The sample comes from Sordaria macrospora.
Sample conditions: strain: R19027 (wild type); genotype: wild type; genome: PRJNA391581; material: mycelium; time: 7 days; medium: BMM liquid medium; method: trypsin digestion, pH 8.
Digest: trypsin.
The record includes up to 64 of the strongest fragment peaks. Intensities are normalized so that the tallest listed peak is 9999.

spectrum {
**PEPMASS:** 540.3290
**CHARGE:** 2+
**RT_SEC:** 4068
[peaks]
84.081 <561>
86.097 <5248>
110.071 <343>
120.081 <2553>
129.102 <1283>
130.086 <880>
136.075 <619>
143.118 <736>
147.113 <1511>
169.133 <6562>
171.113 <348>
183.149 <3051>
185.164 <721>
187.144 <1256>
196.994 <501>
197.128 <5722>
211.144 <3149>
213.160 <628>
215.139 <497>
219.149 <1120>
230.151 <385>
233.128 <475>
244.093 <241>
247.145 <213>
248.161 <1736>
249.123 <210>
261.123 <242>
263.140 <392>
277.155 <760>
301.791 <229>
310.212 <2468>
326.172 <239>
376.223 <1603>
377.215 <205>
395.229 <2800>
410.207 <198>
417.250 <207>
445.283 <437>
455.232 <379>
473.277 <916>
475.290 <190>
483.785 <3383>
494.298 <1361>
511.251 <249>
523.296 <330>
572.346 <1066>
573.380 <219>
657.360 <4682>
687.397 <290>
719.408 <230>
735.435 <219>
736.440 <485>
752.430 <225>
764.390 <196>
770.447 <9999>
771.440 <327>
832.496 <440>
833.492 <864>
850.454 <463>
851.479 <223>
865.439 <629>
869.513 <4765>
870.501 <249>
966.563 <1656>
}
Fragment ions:
147.113: y1 +K
248.161: y2 +T
395.229: y3 +F
494.298: y4 +V
657.360: y5 +Y
770.447: y6 +I
869.513: y7 +V
966.563: y8 +P
483.785: y8(2+)
211.144: b2 +LP
310.212: b3 +V
832.496: b7
129.102: y1-18
130.086: y1-17
230.151: y2-18
377.215: y3-18
752.430: y6-18
183.149: a2
169.133: int PV-28
185.164: int VI-28
197.128: int PV
213.160: int VI
219.149: int VF-28
247.145: int VF
249.123: int FT
263.140: int YV
277.155: int IY
376.223: int VIY
410.207: int YVF
473.277: int PVIY
475.290: int VIYV
511.251: int YVFT
572.346: int PVIYV
719.408: int PVIYVF
84.081: imm K-17
86.097: imm L/I
120.081: imm F
136.075: imm Y
Assignment: LPVIYVFTK, probability 0.99
Error: +0.7 ppm
Backbone bonds with an ion: 8 of 8
Source protein: 2-(3-amino-3-carboxypropyl)histidine synthase subunit 2 (SMACR_06104, A0A8S8ZPT4)
Residues: 189-197
Stretches of unproven order: none